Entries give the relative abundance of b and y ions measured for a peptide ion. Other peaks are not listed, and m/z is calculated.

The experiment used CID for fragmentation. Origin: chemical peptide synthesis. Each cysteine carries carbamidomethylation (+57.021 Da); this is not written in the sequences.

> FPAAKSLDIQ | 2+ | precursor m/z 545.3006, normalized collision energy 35
245.128/10 = b2,
260.160/8 = y2,
316.166/5 = b3,
375.187/3 = y3,
387.203/4 = b4,
415.724/3 = b8++,
423.240/2 = y8++,
471.766/100 = y9++,
488.271/19 = y4,
515.298/11 = b5,
575.304/4 = y5,
602.330/2 = b6,
703.398/13 = y6,
715.414/10 = b7,
774.436/13 = y7,
830.441/16 = b8,
845.473/44 = y8,
942.525/7 = y9,
943.525/58 = b9

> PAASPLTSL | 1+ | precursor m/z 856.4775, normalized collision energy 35
320.182/4 = y3,
327.166/8 = b4,
424.219/4 = b5,
433.266/1 = y4,
530.318/100 = y5,
537.303/20 = b6,
617.350/27 = y6,
638.351/29 = b7,
688.388/4 = y7,
725.383/32 = b8,
759.425/1 = y8

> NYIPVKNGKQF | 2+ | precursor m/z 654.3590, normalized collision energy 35
278.114/17 = b2,
294.145/3 = y2,
391.198/48 = b3,
459.264/11 = y8++,
488.250/2 = b4,
507.790/3 = b9++,
515.806/20 = y9++,
571.819/10 = b10++,
593.304/3 = y5,
597.338/2 = y10++,
721.399/4 = y6,
820.468/2 = y7,
917.520/100 = y8,
1014.573/12 = b9,
1030.604/6 = y9

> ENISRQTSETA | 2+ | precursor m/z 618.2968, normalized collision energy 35
191.103/16 = y2,
244.093/7 = b2,
320.145/5 = y3,
357.177/4 = b3,
407.177/8 = y4,
440.212/4 = y8++,
444.209/2 = b4,
458.728/1 = b8++,
496.754/10 = y9++,
508.225/10 = y5,
523.249/19 = b9++,
553.775/10 = y10++,
573.773/100 = b10++,
600.310/82 = b5,
636.284/5 = y6,
728.369/12 = b6,
792.385/8 = y7,
829.416/27 = b7,
879.417/24 = y8,
916.448/16 = b8,
992.501/8 = y9,
1045.491/51 = b9

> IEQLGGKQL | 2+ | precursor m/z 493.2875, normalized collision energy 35
243.134/48 = b2,
260.160/11 = y2,
363.711/30 = b7++,
371.193/54 = b3,
372.224/39 = y7++,
388.255/6 = y3,
427.740/50 = b8++,
436.745/7 = y8++,
445.277/19 = y4,
484.277/100 = b4,
502.298/56 = y5,
541.298/10 = b5,
598.320/10 = b6,
615.382/42 = y6,
726.414/62 = b7,
743.441/42 = y7,
854.473/31 = b8,
872.484/8 = y8

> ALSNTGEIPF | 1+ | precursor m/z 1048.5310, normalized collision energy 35
487.251/2 = b5,
673.315/10 = b7,
786.399/100 = b8,
883.452/14 = b9

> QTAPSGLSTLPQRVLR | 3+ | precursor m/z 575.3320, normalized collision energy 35
384.746/14 = y6++,
441.288/5 = y7++,
491.811/10 = y8++,
535.327/100 = y9++,
591.870/14 = y10++,
620.380/33 = y11++,
663.896/19 = y12++,
712.423/81 = y13++,
747.941/29 = y14++

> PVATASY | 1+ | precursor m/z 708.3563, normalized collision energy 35
268.166/31 = b3,
269.113/15 = y2,
340.150/4 = y3,
369.213/37 = b4,
440.250/83 = b5,
441.198/18 = y4,
512.235/26 = y5,
527.282/100 = b6,
611.304/2 = y6

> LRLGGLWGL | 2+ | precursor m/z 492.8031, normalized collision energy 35
189.123/36 = y2,
270.192/13 = b2,
375.203/44 = y3,
383.277/4 = b3,
398.745/16 = b7++,
427.256/59 = b8++,
440.298/6 = b4,
497.319/2 = b5,
545.308/2 = y5,
602.330/3 = y6,
610.404/77 = b6,
715.414/19 = y7,
796.483/100 = b7,
853.504/29 = b8,
871.515/2 = y8

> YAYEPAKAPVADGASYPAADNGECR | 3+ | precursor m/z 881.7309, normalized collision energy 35
335.150/2 = y2,
398.171/1 = b3,
464.192/1 = y3,
495.209/36 = y9++,
496.248/6 = b9++,
521.214/3 = y4,
527.214/6 = b4,
576.741/14 = y10++,
620.257/3 = y11++,
635.257/10 = y5,
638.814/1 = b12++,
655.775/1 = y12++,
667.325/4 = b13++,
684.286/2 = y13++,
695.304/2 = b6,
702.843/14 = b14++,
741.799/9 = y14++,
746.359/16 = b15++,
750.284/12 = y6,
777.318/7 = y15++,
821.321/11 = y7,
823.398/4 = b7,
827.891/48 = b16++,
892.358/7 = y8,
894.436/5 = b8,
910.897/2 = y18++,
911.936/3 = b18++,
947.455/7 = b19++,
974.945/2 = y19++,
989.411/100 = y9,
991.488/17 = b9,
1004.968/4 = b20++,
1058.990/26 = y21++,
1061.990/4 = b21++,
1090.557/5 = b10,
1123.511/2 = y22++,
1152.474/11 = y10,
1155.021/5 = b23++,
1161.594/8 = b11,
1205.042/5 = y23++,
1235.037/2 = b24++,
1239.506/8 = y11,
1240.561/5 = y24++,
1276.621/2 = b12,
1310.543/2 = y12,
1333.642/3 = b13,
1367.564/1 = y13,
1404.679/2 = b14,
1482.591/1 = y14,
1491.711/4 = b15,
1654.775/8 = b16

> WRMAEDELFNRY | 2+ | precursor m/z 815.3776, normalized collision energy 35
338.182/1 = y2,
343.188/9 = b2,
452.225/3 = y3,
474.228/2 = b3,
545.265/3 = b4,
599.294/6 = y4,
646.790/4 = b10++,
674.308/17 = b5,
712.378/27 = y5,
722.338/4 = y11++,
724.841/20 = b11++,
789.335/100 = b6,
841.420/87 = y6,
918.377/23 = b7,
956.447/19 = y7,
1031.462/12 = b8,
1085.490/5 = y8,
1156.527/9 = y9,
1178.530/10 = b9,
1287.567/23 = y10,
1292.573/6 = b10